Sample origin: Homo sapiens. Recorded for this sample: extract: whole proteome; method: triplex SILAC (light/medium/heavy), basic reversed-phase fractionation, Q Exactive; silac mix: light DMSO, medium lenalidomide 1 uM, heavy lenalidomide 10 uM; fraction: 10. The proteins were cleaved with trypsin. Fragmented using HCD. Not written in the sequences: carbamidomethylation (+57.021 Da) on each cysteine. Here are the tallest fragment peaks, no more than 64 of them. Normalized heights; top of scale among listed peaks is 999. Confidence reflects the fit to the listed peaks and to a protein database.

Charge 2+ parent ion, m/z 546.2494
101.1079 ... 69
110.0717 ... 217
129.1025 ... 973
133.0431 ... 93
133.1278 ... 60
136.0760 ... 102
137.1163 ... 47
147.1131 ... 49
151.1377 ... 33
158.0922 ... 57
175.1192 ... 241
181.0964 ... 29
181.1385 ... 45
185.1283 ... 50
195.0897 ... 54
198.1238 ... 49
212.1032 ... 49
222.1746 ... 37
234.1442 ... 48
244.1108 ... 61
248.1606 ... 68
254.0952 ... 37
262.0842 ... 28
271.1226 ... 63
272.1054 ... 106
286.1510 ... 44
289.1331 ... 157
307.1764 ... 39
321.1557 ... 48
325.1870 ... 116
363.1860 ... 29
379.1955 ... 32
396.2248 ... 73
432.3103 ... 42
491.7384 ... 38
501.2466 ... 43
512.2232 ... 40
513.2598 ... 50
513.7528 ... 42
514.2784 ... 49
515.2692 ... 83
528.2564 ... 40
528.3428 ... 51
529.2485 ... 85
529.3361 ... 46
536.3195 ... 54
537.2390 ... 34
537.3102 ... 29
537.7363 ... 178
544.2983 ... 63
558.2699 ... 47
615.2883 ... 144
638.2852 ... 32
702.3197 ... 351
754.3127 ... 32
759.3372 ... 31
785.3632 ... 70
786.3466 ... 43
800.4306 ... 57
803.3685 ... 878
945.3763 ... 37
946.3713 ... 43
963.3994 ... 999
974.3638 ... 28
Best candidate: KCTSGGYYR
Probability correct: 0.99
Formula: C46H70N14O15S | Precursor error: -2.1 ppm | Intensity explained: 54% | Cleavages seen: 8 of 8 | Neutral mass: 1090.484 Da
Peak labels:
ion	m/z
y8	963.3994
y7	803.3685
y6	702.3197
y1	175.1192
precursor-NH3²⁺	537.7363
b2	289.1331
y5	615.2883
b2-NH3	272.1054
Y immonium	136.0760
C(cam) immonium	133.0431
y7-H2O	785.3632
a1	101.1079
b2-H2O	271.1226
y1-NH3	158.0922
y2-NH3	321.1557
y4	558.2699
y3	501.2466
y7-NH3	786.3466
y8-NH3	946.3713
b7	754.3127
int CT	262.0842